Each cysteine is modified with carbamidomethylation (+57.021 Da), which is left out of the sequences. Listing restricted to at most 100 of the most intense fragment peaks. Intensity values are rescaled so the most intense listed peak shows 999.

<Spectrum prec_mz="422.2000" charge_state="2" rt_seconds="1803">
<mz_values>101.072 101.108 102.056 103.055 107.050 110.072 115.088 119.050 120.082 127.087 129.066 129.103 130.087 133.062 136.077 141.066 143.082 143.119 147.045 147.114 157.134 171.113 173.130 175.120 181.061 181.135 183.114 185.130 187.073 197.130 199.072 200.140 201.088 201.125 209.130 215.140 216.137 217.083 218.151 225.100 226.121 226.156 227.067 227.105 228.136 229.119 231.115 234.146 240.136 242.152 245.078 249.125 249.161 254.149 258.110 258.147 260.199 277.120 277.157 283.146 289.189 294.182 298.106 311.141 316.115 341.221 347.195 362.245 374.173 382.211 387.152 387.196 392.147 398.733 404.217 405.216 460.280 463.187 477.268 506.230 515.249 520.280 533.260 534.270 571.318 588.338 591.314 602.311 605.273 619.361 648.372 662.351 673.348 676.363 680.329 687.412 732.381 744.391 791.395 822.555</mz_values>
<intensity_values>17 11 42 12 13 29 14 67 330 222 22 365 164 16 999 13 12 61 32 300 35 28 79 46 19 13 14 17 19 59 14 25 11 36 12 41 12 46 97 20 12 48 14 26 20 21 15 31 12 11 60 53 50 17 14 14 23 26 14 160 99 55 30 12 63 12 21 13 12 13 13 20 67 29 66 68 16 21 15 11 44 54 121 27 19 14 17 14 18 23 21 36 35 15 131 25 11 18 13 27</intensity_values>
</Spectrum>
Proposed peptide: YFEDAAK (99%)
Modified residues: none | Chemical formula: C39H54N8O13 | Cleavages seen: 6 of 6 | Protein match: RRM domain-containing protein (CAALFM_C504470CA, Q5AK88) | Taxon: Candida albicans | Stretches of unproven order: none
Assignments: imm(Y) at 136.077, y1-H2O at 129.103, imm(F) at 120.082, y1 at 147.114, y1-NH3 at 130.087, a2 at 283.146, y6 at 680.329, y5 at 533.260, y3 at 289.189, y2 at 218.151, int. FED at 392.147, y4 at 404.217, int. EDA at 316.115, int. ED at 245.078, int. FE-CO at 249.125, int. ED-CO at 217.083, y5-H2O at 515.249, imm(E) at 102.056, y2-NH3 at 201.125, int. EDA-H2O at 298.106, int. FE at 277.120, y2-H2O at 200.140, int. FEDA at 463.187, int. DA at 187.073, int. ED-H2O at 227.067, int. DAA at 258.110, int. AA-CO at 115.088, int. EDAA at 387.152, b2 at 311.141, int. AA at 143.082, imm(K) at 101.108

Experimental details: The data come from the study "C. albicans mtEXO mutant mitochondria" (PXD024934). The origin of the sample is Candida albicans. The sample was digested using trypsin. Precursors were fragmented using HCD; instrument: LTQ Orbitrap Elite.